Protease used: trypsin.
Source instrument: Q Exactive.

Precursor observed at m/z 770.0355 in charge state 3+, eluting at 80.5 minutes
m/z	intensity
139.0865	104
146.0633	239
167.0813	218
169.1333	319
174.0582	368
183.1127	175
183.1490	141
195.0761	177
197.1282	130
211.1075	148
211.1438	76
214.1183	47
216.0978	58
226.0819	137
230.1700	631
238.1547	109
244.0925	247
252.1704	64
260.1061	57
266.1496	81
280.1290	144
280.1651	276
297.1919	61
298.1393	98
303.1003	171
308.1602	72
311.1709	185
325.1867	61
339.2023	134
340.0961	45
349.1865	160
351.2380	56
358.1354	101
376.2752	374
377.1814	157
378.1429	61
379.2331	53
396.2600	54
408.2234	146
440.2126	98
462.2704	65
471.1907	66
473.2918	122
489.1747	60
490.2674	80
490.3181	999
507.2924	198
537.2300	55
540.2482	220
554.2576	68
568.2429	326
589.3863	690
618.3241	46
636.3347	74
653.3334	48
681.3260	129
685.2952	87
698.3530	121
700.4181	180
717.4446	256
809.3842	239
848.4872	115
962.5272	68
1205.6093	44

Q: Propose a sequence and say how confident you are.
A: [Acetyl]-MEVS[Phospho]PLQPVNENMQVNK[TMT6plex] - 0.99

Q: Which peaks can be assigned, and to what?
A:
mz,ion
146.0633,a1
169.1333,internal PV-28
174.0582,b1
183.1490,internal PL-28
197.1282,internal PV
211.1438,internal PL
214.1183,internal VN
216.0978,internal NE-28
226.0819,internal NE-18
230.1700,intact tag
244.0925,internal NE
260.1061,internal MQ
303.1003,b2
311.1709,internal PVN
325.1867,internal QPV
339.2023,internal PLQ
358.1354,internal NEN
376.2752,y1
378.1429,internal S[Phospho]PL
440.2126,internal PVNE
471.1907,b4-98
473.2918,y2-17
489.1747,internal NENM
490.3181,y2
554.2576,internal PVNEN
568.2429,b5-98
589.3863,y3
681.3260,b6-98
685.2952,internal PVNENM
700.4181,y4-17
717.4446,y4
809.3842,b7-98
848.4872,y5
962.5272,y6
1205.6093,y8

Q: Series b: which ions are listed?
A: b1 and b2.

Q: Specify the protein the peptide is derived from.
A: DNA topoisomerase 2-alpha (TOP2A, P11388), residues 1 to 17.